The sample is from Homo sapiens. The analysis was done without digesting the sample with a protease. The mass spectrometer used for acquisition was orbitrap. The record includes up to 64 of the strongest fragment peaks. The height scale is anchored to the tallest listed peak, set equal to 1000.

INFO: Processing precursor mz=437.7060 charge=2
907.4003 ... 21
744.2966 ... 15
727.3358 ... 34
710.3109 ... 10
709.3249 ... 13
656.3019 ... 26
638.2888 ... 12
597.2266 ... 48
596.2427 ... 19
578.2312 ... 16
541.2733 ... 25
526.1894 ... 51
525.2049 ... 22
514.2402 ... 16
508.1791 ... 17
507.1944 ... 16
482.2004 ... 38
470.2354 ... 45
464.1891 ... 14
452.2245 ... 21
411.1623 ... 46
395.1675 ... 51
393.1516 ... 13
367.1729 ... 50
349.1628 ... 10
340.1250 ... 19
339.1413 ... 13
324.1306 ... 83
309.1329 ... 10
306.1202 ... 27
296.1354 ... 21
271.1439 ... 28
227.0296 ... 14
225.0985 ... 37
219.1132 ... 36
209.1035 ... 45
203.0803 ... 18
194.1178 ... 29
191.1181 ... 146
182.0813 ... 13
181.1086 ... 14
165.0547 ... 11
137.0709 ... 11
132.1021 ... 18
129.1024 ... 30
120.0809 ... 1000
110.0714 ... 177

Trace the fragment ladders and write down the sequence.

Precursor: m/z 437.7060; charge: 2+; neutral mass: 873.397 Da.

y ladder as read from the C-terminus, with water plus a proton (19.018) as the base:
y1 132.1021: +113.0843 = L/I
y 470.2354: +338.1333 = a stretch of undetermined residues
y 541.2733: +71.0379 = A
y 656.3019: +115.0286 = D
y 727.3358: +71.0339 = A
MH+ exceeds the last y ion by 147.07, corresponding to F

What the steps support is FADA<338.1333>L; they leave the rest open. L stands for leucine or isoleucine, which have the same mass.

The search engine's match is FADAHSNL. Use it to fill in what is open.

- HSN: calculated 338.134, observed 338.1333
Calculated mass 873.398 Da; observed 873.397 Da.

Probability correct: 0.99
Explained peaks:
m/z 110.0714: Imm-H
m/z 120.0809: Imm-F
m/z 132.1021: y1
m/z 181.1086: int(AH-28)
m/z 191.1181: a2
m/z 209.1035: int(AH)
m/z 219.1132: b2
m/z 225.0985: int(HS)
m/z 271.1439: y5^2+
m/z 296.1354: int(AHS)
m/z 324.1306: int(DAH)
m/z 339.1413: int(HSN)
m/z 395.1675: int(ADAH)
m/z 411.1623: int(DAHS)
m/z 452.2245: y4-18
m/z 470.2354: y4
m/z 541.2733: y5
m/z 638.2888: y6-18
m/z 656.3019: y6
m/z 709.3249: y7-18
m/z 710.3109: y7-17
m/z 727.3358: y7